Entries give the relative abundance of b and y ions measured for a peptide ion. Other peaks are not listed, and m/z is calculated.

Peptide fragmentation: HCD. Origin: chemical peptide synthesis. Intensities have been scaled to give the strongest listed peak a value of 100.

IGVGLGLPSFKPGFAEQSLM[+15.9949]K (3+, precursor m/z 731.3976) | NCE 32
791.900:100 y14 2+
1123.545:59 y10
327.203:35 b4
171.113:33 b2
876.953:33 y16 2+
962.006:23 y18 2+
294.148:17 y2
497.308:12 b6
562.276:11 y10 2+
440.287:10 b5
1582.793:8 y14
1040.051:8 y20 2+
848.442:7 y15 2+
494.264:7 y4
270.181:7 b3
933.495:7 y17 2+
147.113:7 y1
1251.640:6 y11
822.403:6 y7
622.323:5 y5
626.324:5 y11 2+
1026.492:5 y9
699.858:4 y12 2+
610.392:4 b7
743.374:4 y13 2+
407.232:3 y3
969.471:2 y8
1011.540:2 y19 2+

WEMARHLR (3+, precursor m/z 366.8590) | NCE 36
175.119:100 y1
425.262:49 y3
456.745:47 y7 2+
392.224:36 y6 2+
288.203:28 y2
326.704:17 y5 2+
213.135:14 y3 2+
291.185:6 y4 2+

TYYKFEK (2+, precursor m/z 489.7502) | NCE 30
714.382:100 y5
423.224:29 y3
439.226:25 y6 2+
265.118:22 b2
551.319:19 y4
877.445:15 y6
147.113:12 y1
276.155:6 y2
357.695:5 y5 2+
832.388:4 b6
703.345:4 b5
428.182:3 b3
556.277:1 b4

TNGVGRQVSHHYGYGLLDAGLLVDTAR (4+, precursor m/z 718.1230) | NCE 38
175.119:100 y1
561.299:69 y5
674.383:49 y6
807.382:45 b15 2+
347.204:44 y3
462.231:33 y4
587.297:27 b11 2+
863.924:24 b16 2+
977.980:20 b18 2+
844.489:18 y8
713.369:16 b7
216.098:15 b2
668.829:13 b12 2+
697.340:13 b13 2+
899.469:13 b9
1173.587:10 b11
246.156:9 y2
1030.553:8 y10
585.310:8 b6
812.437:8 b8
1042.009:8 b20 2+
778.871:8 b14 2+
920.466:7 b17 2+
767.417:7 y15 2+
1029.524:7 y19 2+
652.322:6 b18 3+
273.119:6 b3
1013.498:5 b19 2+
1336.651:5 b12
875.445:4 b25 3+
833.435:4 y23 3+
885.465:4 y25 3+
917.478:4 y17 2+

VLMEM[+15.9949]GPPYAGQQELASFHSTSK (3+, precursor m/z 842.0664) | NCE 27
924.450:100 y17 2+
952.961:83 y18 2+
213.160:48 b2
1026.478:45 y19 2+
864.421:35 y8
1156.520:32 y21 2+
1106.548:30 y10
1105.506:29 b10
1091.000:29 y20 2+
793.384:29 y7
977.505:26 y9
875.923:20 y16 2+
710.347:16 y13 2+
559.283:14 y5
422.225:14 y4
745.865:13 y14 2+
706.352:13 y6
677.300:13 b6
344.200:12 b3
473.243:12 b4
774.352:11 b7
1034.469:10 b9
620.278:10 b5
1234.606:10 y11
827.397:8 y15 2+
1419.686:7 y13
1162.527:7 b11
432.714:6 y8 2+
147.113:6 y1
1490.723:6 y14
234.145:6 y2
1362.665:6 y12
489.256:5 y9 2+

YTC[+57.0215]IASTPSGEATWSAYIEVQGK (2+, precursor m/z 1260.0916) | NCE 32
1722.833:100 y16
425.149:65 b3
560.304:47 y5
994.520:44 y9
836.451:44 y7
332.193:41 y3
431.261:36 y4
673.388:33 y6
538.233:27 b4
907.488:26 y8
1180.600:25 y10
609.270:21 b5
1281.647:20 y11
204.134:18 y2
1352.684:15 y12
265.118:12 b2
861.920:12 y16 2+
1823.881:11 y17
1910.913:11 y18
1538.749:10 y14
1625.781:8 y15
696.302:7 b6
1981.950:7 y19
797.350:6 b7
1481.727:4 y13
147.113:3 y1
912.444:3 y17 2+

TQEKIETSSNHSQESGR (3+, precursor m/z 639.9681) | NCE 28
844.895:100 y15 2+
716.327:67 y13 2+
628.299:51 b11 2+
663.306:51 y6
780.374:47 y14 2+
230.114:46 b2
659.785:45 y12 2+
595.263:29 y11 2+
359.156:23 b3
800.365:18 y7
800.366:18 b14 2+
400.686:17 y7 2+
576.274:16 y5
671.815:12 b12 2+
544.739:10 y10 2+
319.172:9 y3
600.335:9 b5
1118.532:8 b10
729.378:7 b6
448.215:7 y4
457.707:7 y8 2+
487.251:6 b4
501.223:6 y9 2+
914.407:6 y8
735.845:4 b13 2+
872.393:3 b16 2+
830.425:3 b7
917.457:3 b8
1088.472:1 y10
1318.562:1 y12
1001.440:1 y9
1189.519:1 y11
232.140:1 y2
175.119:1 y1

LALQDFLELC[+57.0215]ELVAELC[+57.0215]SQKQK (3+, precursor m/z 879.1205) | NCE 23
1105.545:100 y18 2+
974.498:42 y16 2+
1048.032:40 y17 2+
1169.574:39 y19 2+
917.956:36 y15 2+
853.434:22 y14 2+
185.128:20 b2
1226.117:17 y20 2+
298.213:13 b3
796.892:11 y13 2+
426.271:9 b4
1261.635:9 y21 2+
541.298:8 b5
688.366:7 b6
801.451:6 b7
1091.551:5 y9
930.493:4 b8
1020.514:4 y8
1190.620:3 y10
778.388:3 y6
1043.577:3 b9
147.113:3 y1
891.472:2 y7
652.356:2 y11 2+
403.266:2 y3
618.357:2 y5
446.239:2 y7 2+
1245.124:2 b21 2+
275.171:1 y2
595.814:1 y10 2+